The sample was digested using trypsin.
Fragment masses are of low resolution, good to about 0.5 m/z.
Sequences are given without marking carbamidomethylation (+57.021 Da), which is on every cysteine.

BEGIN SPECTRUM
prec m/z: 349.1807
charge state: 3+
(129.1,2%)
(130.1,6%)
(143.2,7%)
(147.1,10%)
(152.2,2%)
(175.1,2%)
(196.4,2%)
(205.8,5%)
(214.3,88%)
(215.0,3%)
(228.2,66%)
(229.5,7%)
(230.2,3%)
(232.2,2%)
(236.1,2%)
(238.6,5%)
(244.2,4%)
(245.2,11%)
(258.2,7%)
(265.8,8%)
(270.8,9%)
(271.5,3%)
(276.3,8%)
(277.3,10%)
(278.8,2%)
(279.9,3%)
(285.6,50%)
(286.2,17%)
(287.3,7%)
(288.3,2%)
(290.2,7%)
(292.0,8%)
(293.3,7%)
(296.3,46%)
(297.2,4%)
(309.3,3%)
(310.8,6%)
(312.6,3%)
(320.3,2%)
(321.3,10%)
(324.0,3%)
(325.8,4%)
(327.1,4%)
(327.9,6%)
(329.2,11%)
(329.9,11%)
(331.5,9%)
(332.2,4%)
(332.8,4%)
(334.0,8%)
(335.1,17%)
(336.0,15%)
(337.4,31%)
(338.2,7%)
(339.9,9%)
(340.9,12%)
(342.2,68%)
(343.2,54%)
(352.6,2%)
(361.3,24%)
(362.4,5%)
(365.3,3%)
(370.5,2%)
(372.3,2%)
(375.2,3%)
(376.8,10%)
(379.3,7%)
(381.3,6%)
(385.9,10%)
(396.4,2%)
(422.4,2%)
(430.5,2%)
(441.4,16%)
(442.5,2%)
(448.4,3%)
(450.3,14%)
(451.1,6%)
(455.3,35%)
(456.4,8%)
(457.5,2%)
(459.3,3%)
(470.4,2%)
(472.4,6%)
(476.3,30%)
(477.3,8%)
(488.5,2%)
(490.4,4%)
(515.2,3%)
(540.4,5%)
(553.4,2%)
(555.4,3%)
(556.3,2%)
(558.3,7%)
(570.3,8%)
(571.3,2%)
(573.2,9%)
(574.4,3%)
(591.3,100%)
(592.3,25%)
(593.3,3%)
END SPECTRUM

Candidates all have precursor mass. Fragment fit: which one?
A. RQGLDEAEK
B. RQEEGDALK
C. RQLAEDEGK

Option A: RQGLDEAEK.

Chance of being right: 99%
Identified fragments: 147.1 = y1, 228.2 = b4++, 276.3 = y2, 285.6 = b5++, 296.3 = y5++, 329.2 = y3-H2O, 342.2 = b3, 376.8 = b7-H2O++, 385.9 = b7++, 441.4 = b8-H2O++, 450.3 = b8++, 455.3 = b4, 456.4 = b4 M+1, 476.3 = y4, 477.3 = y4 M+1, 570.3 = b5, 571.3 = b5 M+1, 591.3 = y5, 592.3 = y5 M+1